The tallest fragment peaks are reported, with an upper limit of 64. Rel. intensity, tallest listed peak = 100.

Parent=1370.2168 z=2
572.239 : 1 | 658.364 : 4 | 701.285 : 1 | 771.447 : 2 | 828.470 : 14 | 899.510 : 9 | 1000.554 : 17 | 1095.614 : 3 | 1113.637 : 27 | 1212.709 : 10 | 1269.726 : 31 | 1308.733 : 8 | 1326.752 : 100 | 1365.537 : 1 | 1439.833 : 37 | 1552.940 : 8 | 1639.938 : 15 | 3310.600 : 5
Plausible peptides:
- ANITPDMIDESLLGGVLTAGLGQNIAR: 90%
Mods: none
Elemental formula: C117H199N33O40S
Calculated monoisotopic mass: 2738.4273 Da
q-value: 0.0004
Organism: Clostridioides difficile
Observed mass: 2738.419 Da
Residues whose order the peaks leave open: A1-E10, S11-L12, G22-R27
Explained peaks:
572.239 internal PDMID
658.364 y6+
701.285 internal PDMIDE
771.447 y7+
828.470 y8+
899.510 y9+
1000.554 y10+
1113.637 y11+
1212.709 y12+
1269.726 y13+
1308.733 y14-H2O+
1326.752 y14+
1439.833 y15+
1639.938 y17+

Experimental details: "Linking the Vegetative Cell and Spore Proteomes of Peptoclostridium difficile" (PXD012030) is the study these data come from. Species of origin: Clostridioides difficile 630. The sample: strain: 630; method: 15N metabolic labelling; ZIC-HILIC fractionation; nanoLC FT-ICR MS/MS. Digestion enzyme: trypsin.